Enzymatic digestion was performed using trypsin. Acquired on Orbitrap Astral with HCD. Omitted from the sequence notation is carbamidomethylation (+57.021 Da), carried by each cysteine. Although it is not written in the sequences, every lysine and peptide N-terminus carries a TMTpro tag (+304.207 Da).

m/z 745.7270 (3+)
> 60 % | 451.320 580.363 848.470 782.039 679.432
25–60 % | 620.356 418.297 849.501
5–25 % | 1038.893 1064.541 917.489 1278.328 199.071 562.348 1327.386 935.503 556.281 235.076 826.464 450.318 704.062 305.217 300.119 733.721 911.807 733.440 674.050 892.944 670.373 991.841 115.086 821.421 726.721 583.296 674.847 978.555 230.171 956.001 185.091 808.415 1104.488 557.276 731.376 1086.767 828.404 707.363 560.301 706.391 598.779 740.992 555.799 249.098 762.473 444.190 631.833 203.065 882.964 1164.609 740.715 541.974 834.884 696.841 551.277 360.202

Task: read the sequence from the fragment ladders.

The neutral mass calculated from the precursor m/z 745.7270 and charge 3+ is 2234.159 Da.

Here is the y series, read from the C-terminus and starting from water plus a proton (19.018):
y1 451.320: +432.302 = K(+304.21)
y2 580.363: +129.043 = E
y3 679.432: +99.069 = V
y4 826.464: +147.032 = M(+15.99)
Difference between MH+ and the last y ion: 1408.70 = an unassigned stretch

Reading the b ions from the N-terminus, with a proton (1.007) as the start:
b1 418.297: +417.290 = L/I with the terminal +304.21
b3 620.356: +202.059 = a gap that may be A + M, or D + S (this step gives no order)
b4 733.440: +113.084 = L/I
b5 848.470: +115.030 = D
b6 935.503: +87.033 = S
b7 1064.541: +129.038 = E

From b 1064.541, y 826.464 and the neutral mass: 345.17 = an unassigned stretch

Partial sequence: L[gap 202.059]LDSE[gap 345.17]M[Oxidation]VEK. L is written for L/I.

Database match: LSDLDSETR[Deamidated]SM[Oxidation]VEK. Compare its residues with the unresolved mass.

202.059 = SD (calculated 202.059)
345.17 = TR[Deamidated]S (calculated 345.165)
The peptide's calculated mass is 2234.160 Da.

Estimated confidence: probable
Peaks accounted for: 203.065 (int(SD)), 235.076 (int(SM[Oxidation])), 305.217 (intact tag), 418.297 (b1), 451.320 (y1), 562.348 (y2-H2O), 580.363 (y2), 620.356 (b3), 679.432 (y3), 696.841 (b10-NH3 2+), 733.440 (b4), 808.415 (y11 2+), 826.464 (y4), 828.404 (b12 2+), 848.470 (b5), 849.501 (y5-CH4SO), 917.489 (b6-H2O), 935.503 (b6), 1064.541 (b7)